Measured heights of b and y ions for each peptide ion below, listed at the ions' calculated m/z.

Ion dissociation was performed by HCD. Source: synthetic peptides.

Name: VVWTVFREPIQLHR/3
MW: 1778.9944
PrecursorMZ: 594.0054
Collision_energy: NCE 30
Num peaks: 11
175.119 8 y1
199.144 13 b2
425.262 1 y3
524.804 1 y8 2+
553.320 4 y4
598.338 16 y9 2+
647.873 20 y10 2+
698.396 46 y11 2+
763.457 2 y6
791.436 100 y12 2+
840.970 8 y13 2+

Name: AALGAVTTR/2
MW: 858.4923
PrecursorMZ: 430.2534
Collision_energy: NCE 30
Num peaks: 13
143.081 12 b2
175.119 5 y1
256.166 5 b3
276.167 2 y2
313.187 4 b4
359.216 12 y7 2+
377.214 16 y3
384.224 2 b5
476.283 21 y4
547.320 22 y5
604.341 100 y6
717.425 28 y7
788.462 2 y8

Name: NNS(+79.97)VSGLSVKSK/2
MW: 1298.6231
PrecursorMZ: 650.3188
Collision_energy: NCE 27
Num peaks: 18
147.113 8 y1
229.093 27 b2
234.145 30 y2
362.240 25 y3
396.091 11 b3
403.243 3 y8 2+
461.308 8 y4
495.160 2 b4
536.276 6 y10 2+
548.340 31 y5
582.192 3 b5
661.424 7 y6
718.446 30 y7
752.297 3 b7
805.478 100 y8
904.546 35 y9
1071.545 14 y10
1153.525 2 b11

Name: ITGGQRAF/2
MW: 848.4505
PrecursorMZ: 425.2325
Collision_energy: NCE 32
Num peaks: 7
166.086 11 y1
215.139 10 b2
393.224 2 y3
521.283 4 y4
578.305 11 y5
635.326 100 y6
736.374 79 y7